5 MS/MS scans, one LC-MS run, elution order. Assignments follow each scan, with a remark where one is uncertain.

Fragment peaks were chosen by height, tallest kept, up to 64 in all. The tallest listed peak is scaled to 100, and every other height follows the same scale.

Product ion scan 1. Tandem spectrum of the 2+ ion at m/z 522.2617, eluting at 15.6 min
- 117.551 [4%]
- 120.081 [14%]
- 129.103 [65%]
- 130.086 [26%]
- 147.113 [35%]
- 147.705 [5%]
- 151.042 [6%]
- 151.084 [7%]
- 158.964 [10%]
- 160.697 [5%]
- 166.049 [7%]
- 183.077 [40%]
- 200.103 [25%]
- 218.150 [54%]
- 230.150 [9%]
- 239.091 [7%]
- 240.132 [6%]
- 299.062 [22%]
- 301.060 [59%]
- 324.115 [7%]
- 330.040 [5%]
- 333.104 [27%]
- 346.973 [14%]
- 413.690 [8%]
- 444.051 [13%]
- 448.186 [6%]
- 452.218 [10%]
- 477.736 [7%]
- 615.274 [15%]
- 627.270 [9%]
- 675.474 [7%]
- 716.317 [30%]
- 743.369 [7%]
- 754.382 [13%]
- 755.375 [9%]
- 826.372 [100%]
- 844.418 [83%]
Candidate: AQTKYPDAK and a sodium ion in place of a proton (+21.982 Da), position not fixed by the fragments (strong, 90%)
Source protein: ABC transporter substrate-binding protein PnrA-like domain-containing protein (HMPREF9195_00118, A0AA87THL6)
Position in protein: 113-121
Annotated peaks:
- 117.551 [4%] <unknown>
- 120.081 [14%] <unknown>
- 129.103 [65%] <y1-18>
- 130.086 [26%] <y1-17>
- 147.113 [35%] <y1>
- 147.705 [5%] <unknown>
- 151.042 [6%] <unknown>
- 151.084 [7%] <unknown>
- 158.964 [10%] <unknown>
- 160.697 [5%] <unknown>
- 166.049 [7%] <unknown>
- 183.077 [40%] <b2-17>
- 200.103 [25%] <b2>
- 218.150 [54%] <y2>
- 230.150 [9%] <internal-TK>
- 239.091 [7%] <unknown>
- 240.132 [6%] <unknown>
- 299.062 [22%] <unknown>
- 301.060 [59%] <unknown>
- 324.115 [7%] <unknown>
- 330.040 [5%] <unknown>
- 333.104 [27%] <unknown>
- 346.973 [14%] <unknown>
- 413.690 [8%] <b7^2+>
- 444.051 [13%] <unknown>
- 448.186 [6%] <unknown>
- 452.218 [10%] <y4>
- 477.736 [7%] <y8-18^2+>
- 615.274 [15%] <y5>
- 627.270 [9%] <unknown>
- 675.474 [7%] <unknown>
- 716.317 [30%] <unknown>
- 743.369 [7%] <y6>
- 754.382 [13%] <unknown>
- 755.375 [9%] <unknown>
- 826.372 [100%] <b7>
- 844.418 [83%] <y7>

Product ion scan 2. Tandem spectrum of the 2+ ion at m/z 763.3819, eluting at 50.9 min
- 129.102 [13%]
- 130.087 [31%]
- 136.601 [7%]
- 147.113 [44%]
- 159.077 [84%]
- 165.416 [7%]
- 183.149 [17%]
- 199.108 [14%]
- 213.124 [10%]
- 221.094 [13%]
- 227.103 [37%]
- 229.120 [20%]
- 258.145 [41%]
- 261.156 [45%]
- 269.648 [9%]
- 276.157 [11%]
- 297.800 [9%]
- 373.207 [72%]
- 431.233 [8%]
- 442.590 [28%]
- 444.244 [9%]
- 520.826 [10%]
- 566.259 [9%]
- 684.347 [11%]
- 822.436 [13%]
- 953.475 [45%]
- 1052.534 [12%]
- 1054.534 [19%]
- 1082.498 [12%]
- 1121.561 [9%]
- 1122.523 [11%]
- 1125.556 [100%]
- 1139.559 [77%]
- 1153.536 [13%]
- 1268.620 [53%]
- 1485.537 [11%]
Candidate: unidentified

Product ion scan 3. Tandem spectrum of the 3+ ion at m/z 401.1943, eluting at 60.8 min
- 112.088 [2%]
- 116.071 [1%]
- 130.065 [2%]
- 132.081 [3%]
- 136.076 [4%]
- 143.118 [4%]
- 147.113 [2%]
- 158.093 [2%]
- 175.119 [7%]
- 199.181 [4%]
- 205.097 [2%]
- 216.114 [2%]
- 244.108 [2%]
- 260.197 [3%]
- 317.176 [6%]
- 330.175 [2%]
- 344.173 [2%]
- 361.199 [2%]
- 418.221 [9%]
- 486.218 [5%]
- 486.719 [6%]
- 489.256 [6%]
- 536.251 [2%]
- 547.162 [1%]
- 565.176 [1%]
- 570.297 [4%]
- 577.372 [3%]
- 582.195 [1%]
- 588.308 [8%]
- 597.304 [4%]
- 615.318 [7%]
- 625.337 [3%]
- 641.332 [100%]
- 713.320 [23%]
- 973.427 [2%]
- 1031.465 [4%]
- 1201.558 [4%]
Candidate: AVYLLDAGWR and a calcium ion in place of two protons (+37.947 Da), position not fixed by the fragments (strong, 90%)
Source protein: Multiple sugar transport system substrate-binding protein (HMPREF9195_01391, A0AA87NRL8)
Position in protein: 271-280
Annotated peaks:
- 112.088 [2%] <imm. R-17>
- 116.071 [1%] <unknown>
- 130.065 [2%] <unknown>
- 132.081 [3%] <unknown>
- 136.076 [4%] <imm. Y>
- 143.118 [4%] <a2>
- 147.113 [2%] <unknown>
- 158.093 [2%] <y1-17>
- 175.119 [7%] <y1>
- 199.181 [4%] <unknown>
- 205.097 [2%] <unknown>
- 216.114 [2%] <unknown>
- 244.108 [2%] <unknown>
- 260.197 [3%] <unknown>
- 317.176 [6%] <unknown>
- 330.175 [2%] <unknown>
- 344.173 [2%] <y2-17>
- 361.199 [2%] <y2>
- 418.221 [9%] <y3>
- 486.218 [5%] <unknown>
- 486.719 [6%] <unknown>
- 489.256 [6%] <y4>
- 536.251 [2%] <unknown>
- 547.162 [1%] <unknown>
- 565.176 [1%] <unknown>
- 570.297 [4%] <unknown>
- 577.372 [3%] <unknown>
- 582.195 [1%] <unknown>
- 588.308 [8%] <unknown>
- 597.304 [4%] <unknown>
- 615.318 [7%] <unknown>
- 625.337 [3%] <unknown>
- 641.332 [100%] <unknown>
- 713.320 [23%] <b6>
- 973.427 [2%] <unknown>
- 1031.465 [4%] <y8>
- 1201.558 [4%] <unknown>

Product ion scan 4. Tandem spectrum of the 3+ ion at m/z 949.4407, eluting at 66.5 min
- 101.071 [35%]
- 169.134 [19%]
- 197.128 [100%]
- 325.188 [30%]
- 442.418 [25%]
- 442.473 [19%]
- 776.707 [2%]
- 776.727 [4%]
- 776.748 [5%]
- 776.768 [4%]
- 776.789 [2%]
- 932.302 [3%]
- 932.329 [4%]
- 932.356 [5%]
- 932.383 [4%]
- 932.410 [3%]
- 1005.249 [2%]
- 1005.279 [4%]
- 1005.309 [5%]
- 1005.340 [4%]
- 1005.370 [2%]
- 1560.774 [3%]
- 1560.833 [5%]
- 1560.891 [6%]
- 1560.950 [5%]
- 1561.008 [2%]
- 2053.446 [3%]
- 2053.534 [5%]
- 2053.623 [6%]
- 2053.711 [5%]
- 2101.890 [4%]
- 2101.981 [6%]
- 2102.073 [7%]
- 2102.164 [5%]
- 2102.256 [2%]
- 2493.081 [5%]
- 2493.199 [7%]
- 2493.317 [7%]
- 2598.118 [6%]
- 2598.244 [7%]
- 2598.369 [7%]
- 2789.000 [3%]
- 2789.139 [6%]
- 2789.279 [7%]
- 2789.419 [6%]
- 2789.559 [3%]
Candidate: unidentified

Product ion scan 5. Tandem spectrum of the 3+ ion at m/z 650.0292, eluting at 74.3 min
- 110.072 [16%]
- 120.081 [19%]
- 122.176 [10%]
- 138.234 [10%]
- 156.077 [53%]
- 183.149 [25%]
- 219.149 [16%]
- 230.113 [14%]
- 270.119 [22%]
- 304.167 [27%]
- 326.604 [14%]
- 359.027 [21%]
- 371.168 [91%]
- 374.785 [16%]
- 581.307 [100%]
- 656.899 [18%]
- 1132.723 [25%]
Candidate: VFGLNPGIGLAAGSIPLTGGH (strong, 90%)
Explained intensity: 69%
Cleavages seen: 5 of 20
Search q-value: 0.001
Source protein: Sodium/glutamate symporter (HMPREF9195_01427, A0AA87NRC1)
Position in protein: 120-140
Annotated peaks:
- 110.072 [16%] <imm. H>
- 120.081 [19%] <imm. F>
- 122.176 [10%] <unknown>
- 138.234 [10%] <unknown>
- 156.077 [53%] <y1>
- 183.149 [25%] <unknown>
- 219.149 [16%] <a2>
- 230.113 [14%] <unknown>
- 270.119 [22%] <y3>
- 304.167 [27%] <b3>
- 326.604 [14%] <unknown>
- 359.027 [21%] <unknown>
- 371.168 [91%] <y4>
- 374.785 [16%] <unknown>
- 581.307 [100%] <y6>
- 656.899 [18%] <unknown>
- 1132.723 [25%] <unknown>

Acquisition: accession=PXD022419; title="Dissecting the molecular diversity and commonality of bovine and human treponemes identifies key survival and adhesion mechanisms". Conditions of this sample: material: cell pellet. Cleaved with trypsin. Tandem mass spectra were obtained on Q Exactive.